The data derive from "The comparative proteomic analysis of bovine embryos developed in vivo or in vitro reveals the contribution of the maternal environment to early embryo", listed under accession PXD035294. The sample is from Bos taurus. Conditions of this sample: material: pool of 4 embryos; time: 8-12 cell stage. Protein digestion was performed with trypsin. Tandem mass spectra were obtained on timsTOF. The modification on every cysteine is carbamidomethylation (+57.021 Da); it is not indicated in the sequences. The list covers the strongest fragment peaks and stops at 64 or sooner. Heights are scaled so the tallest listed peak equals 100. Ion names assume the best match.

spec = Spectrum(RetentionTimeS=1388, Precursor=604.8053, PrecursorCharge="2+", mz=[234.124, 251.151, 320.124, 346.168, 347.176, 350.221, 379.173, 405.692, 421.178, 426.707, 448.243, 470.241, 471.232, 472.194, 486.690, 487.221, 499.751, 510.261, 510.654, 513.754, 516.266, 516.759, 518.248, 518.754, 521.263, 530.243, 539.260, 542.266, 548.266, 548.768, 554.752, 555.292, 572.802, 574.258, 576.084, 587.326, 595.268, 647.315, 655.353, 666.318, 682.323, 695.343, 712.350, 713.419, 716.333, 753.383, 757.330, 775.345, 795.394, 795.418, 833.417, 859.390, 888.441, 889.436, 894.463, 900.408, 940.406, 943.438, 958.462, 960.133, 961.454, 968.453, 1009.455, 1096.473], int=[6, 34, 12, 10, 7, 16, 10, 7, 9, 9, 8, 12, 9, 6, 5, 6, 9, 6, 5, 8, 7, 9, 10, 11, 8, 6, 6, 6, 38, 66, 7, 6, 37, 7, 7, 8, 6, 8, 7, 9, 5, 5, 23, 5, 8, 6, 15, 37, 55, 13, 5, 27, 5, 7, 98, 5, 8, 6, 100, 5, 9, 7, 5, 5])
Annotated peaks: y4 510.261, y6 712.350, y7 859.390, y8 958.462, y9++ 548.266, b2 251.151, b3 350.221, y3-NH3 346.168, y6-NH3 695.343, y7-CH4SO 795.394, y8-CH4SO 894.463, y8-NH3++ 471.232, y9-CH4SO++ 516.266, y9-H2O++ 539.260
Proposed peptide: IHVM[Oxidation]TTFSTR [firm]
Modifications: oxidation on M4 | Chemical formula: C52H85N15O16S | Error: -4.9 ppm | Backbone bonds with an ion: 5 of 9 | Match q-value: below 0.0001 | Protein: NACHT, LRR and PYD domains-containing protein 5 (NLRP5, Q647I9) | Protein positions: 136-145 | Organism: Bos taurus